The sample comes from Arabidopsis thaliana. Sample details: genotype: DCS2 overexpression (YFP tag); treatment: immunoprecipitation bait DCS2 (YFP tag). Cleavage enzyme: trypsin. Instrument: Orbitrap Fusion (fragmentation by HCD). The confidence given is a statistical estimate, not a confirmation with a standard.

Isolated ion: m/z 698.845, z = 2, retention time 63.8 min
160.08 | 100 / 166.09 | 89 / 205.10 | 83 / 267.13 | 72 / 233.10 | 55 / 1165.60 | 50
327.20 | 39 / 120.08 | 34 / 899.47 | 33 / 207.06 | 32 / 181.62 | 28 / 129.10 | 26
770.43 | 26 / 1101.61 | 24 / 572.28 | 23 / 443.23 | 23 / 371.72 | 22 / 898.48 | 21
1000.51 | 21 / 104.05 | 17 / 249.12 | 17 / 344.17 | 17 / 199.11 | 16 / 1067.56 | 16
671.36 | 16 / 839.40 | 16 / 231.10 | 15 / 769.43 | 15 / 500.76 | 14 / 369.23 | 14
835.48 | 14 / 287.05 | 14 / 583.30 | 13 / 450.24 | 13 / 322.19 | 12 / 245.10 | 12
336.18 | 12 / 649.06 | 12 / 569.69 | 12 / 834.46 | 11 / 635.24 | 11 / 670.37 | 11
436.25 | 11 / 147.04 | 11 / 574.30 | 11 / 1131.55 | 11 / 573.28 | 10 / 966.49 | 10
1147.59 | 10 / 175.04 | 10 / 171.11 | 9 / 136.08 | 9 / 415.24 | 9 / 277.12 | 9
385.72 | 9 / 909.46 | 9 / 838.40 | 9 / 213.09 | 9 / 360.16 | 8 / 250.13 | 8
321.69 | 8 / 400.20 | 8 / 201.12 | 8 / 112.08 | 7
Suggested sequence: MTPTKPM[Oxidation]VVETF
Confidence: 99%
Molecular formula: C62H101N13O19S2; Theoretical neutral mass: 1395.6778 Da; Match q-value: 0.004; Precursor neutral mass: 1395.675 Da
Fragment assignments:
immonium M 104.05
immonium F 120.08
y1 166.09
a2 205.10
b2 233.10
y2-H2O 249.12
y2 267.13
int PTK 327.20
int PM[Oxidation]V 344.17
int PM[Oxidation]VV 443.23
y10-NH3++ 574.30
y7 838.40
y8 966.49
y10-NH3 1147.59